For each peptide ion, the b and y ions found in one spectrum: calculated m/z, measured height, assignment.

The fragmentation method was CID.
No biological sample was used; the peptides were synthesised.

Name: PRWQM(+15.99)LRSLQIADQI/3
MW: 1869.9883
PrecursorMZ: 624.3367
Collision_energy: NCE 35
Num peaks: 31
220.624 1 b3^2
254.161 1 b2
260.160 3 y2
358.171 6 b5^2
375.187 3 y3
440.240 1 b3
446.225 3 y4
492.763 1 b7^2
522.296 1 y9^2
536.279 3 b8^2
559.309 11 y5
568.299 5 b4
592.821 15 b9^2
652.356 1 y11^2
656.851 28 b10^2
687.367 2 y6
713.393 57 b11^2
715.334 4 b5
716.385 1 y12^2
748.911 80 b12^2
800.451 2 y7
806.425 43 b13^2
809.424 2 y13^2
828.419 1 b6
870.454 100 b14^2
887.475 1 y14^2
887.483 1 y8
984.520 1 b7
1043.584 1 y9
1071.552 1 b8
1156.668 1 y10

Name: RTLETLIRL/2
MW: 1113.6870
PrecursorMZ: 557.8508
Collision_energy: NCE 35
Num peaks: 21
257.689 1 y4^2
258.156 1 b2
288.203 16 y2
301.169 1 b5^2
308.213 1 y5^2
371.240 2 b3
401.287 1 y3
414.253 1 b7^2
429.276 1 y7^2
479.800 3 y8^2
492.303 100 b8^2
500.283 11 b4
514.371 2 y4
601.330 3 b5
615.419 11 y5
714.414 8 b6
744.461 1 y6
827.499 8 b7
857.545 3 y7
958.593 7 y8
983.600 1 b8

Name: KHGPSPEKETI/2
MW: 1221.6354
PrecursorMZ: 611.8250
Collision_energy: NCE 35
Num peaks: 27
233.150 7 y2
254.137 1 b5^2
266.161 13 b2
323.183 4 b3
362.192 1 y3
367.185 1 b7^2
402.211 1 y7^2
420.235 1 b4
431.233 4 b8^2
450.737 1 y8^2
479.248 2 y9^2
490.287 16 y4
495.754 22 b9^2
507.267 8 b5
546.278 72 b10^2
547.777 100 y10^2
604.320 1 b6
619.330 1 y5
716.383 10 y6
733.363 20 b7
803.415 1 y7
861.458 12 b8
900.467 11 y8
957.489 48 y9
990.500 8 b9
1091.548 1 b10
1094.548 9 y10

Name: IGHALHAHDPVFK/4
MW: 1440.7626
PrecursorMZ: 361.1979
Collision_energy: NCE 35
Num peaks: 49
147.113 2 y1
154.589 1 b3^2
171.113 2 b2
190.108 1 b4^2
197.128 1 y3^2
210.455 1 b6^3
234.134 1 b7^3
245.655 14 y4^2
246.650 1 b5^2
248.134 1 y6^3
271.813 1 y7^3
279.821 3 b8^3
294.181 12 y2
303.168 6 y5^2
308.172 1 b3
315.180 2 b6^2
317.500 2 y8^3
318.163 44 b9^3
350.514 3 b10^3
350.698 3 b7^2
355.194 3 y9^3
371.698 1 y6^2
378.873 3 y10^3
379.209 3 b4
383.537 1 b11^3
393.250 4 y3
407.216 4 y7^2
419.228 9 b8^2
424.560 21 y11^3
443.567 100 y12^3
475.746 3 y8^2
476.741 12 b9^2
490.302 16 y4
492.293 2 b5
525.267 6 b10^2
532.288 2 y9^2
567.806 6 y10^2
574.802 5 b11^2
605.329 1 y5
629.352 1 b6
636.336 1 y11^2
648.336 1 b12^2
700.389 1 b7
742.388 1 y6
813.425 1 y7
837.448 1 b8
950.484 1 y8
952.475 1 b9
1049.528 1 b10

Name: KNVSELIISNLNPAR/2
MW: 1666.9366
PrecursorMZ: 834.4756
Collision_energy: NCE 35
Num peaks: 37
243.145 1 b2
246.156 1 y2
342.214 4 b3
343.209 21 y3
386.209 1 y7^2
429.246 4 b4
449.274 1 b8^2
457.252 19 y4
492.790 1 b9^2
499.293 1 y9^2
549.811 1 b10^2
558.288 8 b5
570.336 11 y5
606.353 1 b11^2
620.356 1 y11^2
663.375 2 b12^2
671.372 20 b6
684.379 25 y6
713.407 2 y13^2
747.420 2 b14^2
770.428 7 y14^2
771.411 90 y7
784.456 47 b7
884.495 100 y8
897.540 37 b8
984.572 11 b9
997.579 59 y9
1098.615 6 b10
1110.663 38 y10
1211.699 13 b11
1239.706 14 y11
1325.742 17 b12
1326.738 39 y12
1422.795 1 b13
1425.806 14 y13
1493.832 6 b14
1539.849 14 y14

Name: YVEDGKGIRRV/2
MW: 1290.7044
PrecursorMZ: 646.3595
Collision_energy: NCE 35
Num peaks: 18
263.139 3 b2
274.187 1 y2
300.701 1 y5^2
392.182 2 b3
393.259 100 y7^2
430.288 1 y3
450.772 9 y8^2
507.209 3 b4
515.294 1 y9^2
564.230 5 b5
564.828 1 y10^2
587.820 15 b10^2
600.394 3 y5
692.325 1 b6
728.489 1 y6
785.510 3 y7
862.430 1 b8
1018.532 2 b9

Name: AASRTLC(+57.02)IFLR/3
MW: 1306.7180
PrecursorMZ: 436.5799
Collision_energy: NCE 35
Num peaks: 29
143.081 4 b2
175.119 5 y1
193.611 1 b4^2
218.139 2 y3^2
230.114 1 b3
244.135 1 b5^2
274.681 4 y4^2
288.203 5 y2
300.677 6 b6^2
354.697 9 y5^2
380.692 15 b7^2
386.215 1 b4
411.239 1 y6^2
435.271 2 y3
461.763 1 y7^2
487.262 1 b5
510.768 2 b9^2
539.813 2 y8^2
548.355 22 y4
567.310 1 b10^2
583.329 100 y9^2
600.346 3 b6
618.848 7 y10^2
708.386 8 y5
760.377 3 b7
821.470 1 y6
873.461 1 b8
922.518 1 y7
1020.530 1 b9

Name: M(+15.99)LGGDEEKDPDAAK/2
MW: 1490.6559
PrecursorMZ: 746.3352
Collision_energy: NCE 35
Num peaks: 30
218.150 1 y2
261.127 2 b2
289.187 15 y3
318.148 1 b3
375.170 1 b4
404.214 1 y4
437.219 1 y8^2
438.692 1 b8^2
490.197 6 b5
496.205 1 b9^2
501.267 100 y5
559.254 1 y10^2
602.245 1 b11^2
616.276 22 y12^2
616.294 22 y6
619.239 3 b6
637.764 2 b12^2
673.282 3 b13^2
873.431 7 y8
876.377 5 b8
991.404 93 b9
1002.474 9 y9
1088.456 1 b10
1117.501 2 y10
1174.522 3 y11
1203.483 16 b11
1231.544 9 y12
1274.521 5 b12
1344.628 1 y13
1345.558 7 b13

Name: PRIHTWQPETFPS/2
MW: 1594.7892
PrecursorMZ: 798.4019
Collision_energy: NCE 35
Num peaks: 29
254.161 1 b2
350.171 23 y3
367.245 1 b3
396.219 1 b6^2
451.219 1 y4
460.248 1 b7^2
504.304 5 b4
508.775 1 b8^2
573.296 4 b9^2
580.261 1 y5
605.352 5 b5
615.283 17 y10^2
623.820 26 b10^2
677.314 28 y6
697.354 100 b11^2
745.881 14 b12^2
791.431 8 b6
805.373 1 y7
919.490 52 b7
991.452 3 y8
1016.542 1 b8
1092.500 2 y9
1145.585 7 b9
1229.559 7 y10
1246.633 54 b10
1342.643 2 y11
1393.701 23 b11
1490.754 1 b12
1498.744 1 y12

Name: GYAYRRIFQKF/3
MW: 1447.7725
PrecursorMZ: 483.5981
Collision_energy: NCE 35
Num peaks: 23
166.086 27 y1
221.092 4 b2
285.158 1 y4^2
292.129 1 b3
294.181 9 y2
306.150 1 b5^2
384.201 5 b6^2
419.750 6 y6^2
440.743 3 b7^2
455.193 8 b4
497.801 1 y7^2
514.277 6 b8^2
569.308 2 y4
578.307 24 b9^2
579.333 26 y8^2
611.294 2 b5
614.851 12 y9^2
642.354 100 b10^2
682.392 1 y5
696.383 1 y10^2
767.395 3 b6
838.493 1 y6
1157.658 1 y8